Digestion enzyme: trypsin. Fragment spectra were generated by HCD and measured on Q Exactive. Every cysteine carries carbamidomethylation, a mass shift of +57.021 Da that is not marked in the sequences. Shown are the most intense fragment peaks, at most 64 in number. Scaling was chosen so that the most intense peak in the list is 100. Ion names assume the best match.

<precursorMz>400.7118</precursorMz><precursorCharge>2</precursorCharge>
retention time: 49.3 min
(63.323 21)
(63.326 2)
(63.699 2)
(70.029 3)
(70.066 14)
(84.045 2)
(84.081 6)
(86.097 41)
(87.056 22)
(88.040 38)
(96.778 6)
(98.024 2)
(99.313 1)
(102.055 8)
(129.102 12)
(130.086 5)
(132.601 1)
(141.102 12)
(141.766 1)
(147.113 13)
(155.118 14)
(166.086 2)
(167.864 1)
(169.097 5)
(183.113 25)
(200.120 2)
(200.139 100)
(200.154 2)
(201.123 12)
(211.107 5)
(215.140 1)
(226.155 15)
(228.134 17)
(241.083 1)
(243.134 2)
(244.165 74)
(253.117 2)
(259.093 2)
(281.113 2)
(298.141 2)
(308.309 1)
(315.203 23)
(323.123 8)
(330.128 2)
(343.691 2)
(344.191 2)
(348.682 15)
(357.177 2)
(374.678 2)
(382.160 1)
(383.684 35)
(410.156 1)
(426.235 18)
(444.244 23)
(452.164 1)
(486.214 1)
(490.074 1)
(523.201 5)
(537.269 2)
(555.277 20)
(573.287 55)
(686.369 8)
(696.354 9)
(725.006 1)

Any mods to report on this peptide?
No.

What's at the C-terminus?
Lysine (K)

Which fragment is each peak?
[(147.113, "y1 +K"), (244.165, "y2 +P"), (315.203, "y3 +A"), (444.244, "y4 +E"), (573.287, "y5 +E"), (686.369, "y6 +L"), (343.691, "y6^2"), (228.134, "b2 +NL"), (357.177, "b3 +E"), (486.214, "b4 +E"), (129.102, "y1-H2O"), (130.086, "y1-NH3"), (226.155, "y2-H2O"), (426.235, "y4-H2O"), (555.277, "y5-H2O"), (211.107, "b2-NH3"), (87.056, "a1"), (200.139, "a2"), (141.102, "AP-CO internal"), (169.097, "AP internal"), (215.140, "LE-CO internal"), (241.083, "EE-H2O internal"), (243.134, "LE internal"), (259.093, "EE internal"), (298.141, "EAP internal"), (330.128, "EEA internal"), (70.066, "immonium P"), (84.045, "immonium E-H2O"), (84.081, "immonium K-NH3"), (86.097, "immonium L/I"), (102.055, "immonium E")]

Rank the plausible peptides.
NLEEAPK
ID confidence: 99%
Other candidates: none in contention

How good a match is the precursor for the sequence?
The m/z calculates to 400.7111, so the error is +1.8 ppm.